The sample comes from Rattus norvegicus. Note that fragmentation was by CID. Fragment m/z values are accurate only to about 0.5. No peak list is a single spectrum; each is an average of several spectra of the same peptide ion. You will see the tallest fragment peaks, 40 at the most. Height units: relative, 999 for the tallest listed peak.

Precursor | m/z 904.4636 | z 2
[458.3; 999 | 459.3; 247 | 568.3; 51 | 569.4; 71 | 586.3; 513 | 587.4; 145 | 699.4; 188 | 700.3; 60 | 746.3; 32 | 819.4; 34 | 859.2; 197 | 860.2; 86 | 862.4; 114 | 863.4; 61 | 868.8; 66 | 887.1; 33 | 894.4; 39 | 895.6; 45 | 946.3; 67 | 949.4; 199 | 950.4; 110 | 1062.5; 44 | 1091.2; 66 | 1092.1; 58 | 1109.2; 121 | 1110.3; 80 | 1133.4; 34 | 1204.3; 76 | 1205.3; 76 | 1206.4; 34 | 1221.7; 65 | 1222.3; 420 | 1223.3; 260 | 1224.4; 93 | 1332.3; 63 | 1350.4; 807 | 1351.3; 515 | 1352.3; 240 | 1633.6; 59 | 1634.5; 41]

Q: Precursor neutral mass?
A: Taking the proton mass 1.00728 off the m/z and then multiplying by 2 gives 1806.913 Da.

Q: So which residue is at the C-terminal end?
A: Arginine, i.e. R.

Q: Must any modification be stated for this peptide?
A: Yes. Modification(s): oxidation on M5.

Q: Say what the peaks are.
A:
- 458.3: y3
- 586.3: y4
- 699.4: y5
- 862.4: y6
- 949.4: y7
- 1062.5: y8
- 819.4: y12²⁺
- 868.8: y13²⁺
- 746.3: b6
- 859.2: b7
- 946.3: b8
- 1109.2: b9
- 1222.3: b10
- 1350.4: b11
- 1633.6: b13
- 568.3: y4-H2O
- 1204.3: b10-H2O
- 459.3: y3 13C
- 587.4: y4 13C
- 700.3: y5 13C
- 860.2: b7 13C
- 863.4: y6 13C
- 950.4: y7 13C
- 1110.3: b9 13C
- 1223.3: b10 13C
- 1351.3: b11 13C
- 1634.5: b13 13C

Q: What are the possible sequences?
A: AVLEM(ox)WLSYLQPWR
Match confidence: 99%